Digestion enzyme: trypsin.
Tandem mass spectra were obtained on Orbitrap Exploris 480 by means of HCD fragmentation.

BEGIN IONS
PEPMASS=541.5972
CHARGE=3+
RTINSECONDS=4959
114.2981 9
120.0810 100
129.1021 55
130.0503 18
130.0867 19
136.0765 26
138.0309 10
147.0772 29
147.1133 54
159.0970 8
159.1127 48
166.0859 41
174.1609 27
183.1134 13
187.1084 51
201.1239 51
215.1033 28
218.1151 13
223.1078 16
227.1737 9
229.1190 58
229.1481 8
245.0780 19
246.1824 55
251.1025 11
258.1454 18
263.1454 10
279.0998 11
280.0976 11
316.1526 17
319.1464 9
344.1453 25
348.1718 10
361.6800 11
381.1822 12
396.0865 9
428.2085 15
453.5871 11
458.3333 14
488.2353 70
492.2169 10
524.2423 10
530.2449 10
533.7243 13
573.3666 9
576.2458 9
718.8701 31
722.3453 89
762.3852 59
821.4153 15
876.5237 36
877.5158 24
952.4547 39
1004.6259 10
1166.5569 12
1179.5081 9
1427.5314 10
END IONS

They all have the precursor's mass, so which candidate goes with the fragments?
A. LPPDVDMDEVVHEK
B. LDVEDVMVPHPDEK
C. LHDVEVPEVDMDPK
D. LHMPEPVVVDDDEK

Answer: B (LDVEDVMVPHPDEK).

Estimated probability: 0.99
Peaks accounted for:
y1-H2O	129.1021
y1-NH3	130.0867
y1	147.1133
a2	201.1239
b2	229.1190
y2-H2O	258.1454
DVE internal	344.1453
y6²⁺	361.6800
y4	488.2353
PHPDE internal	576.2458
y6	722.3453
y7	821.4153
y8	952.4547
y10	1166.5569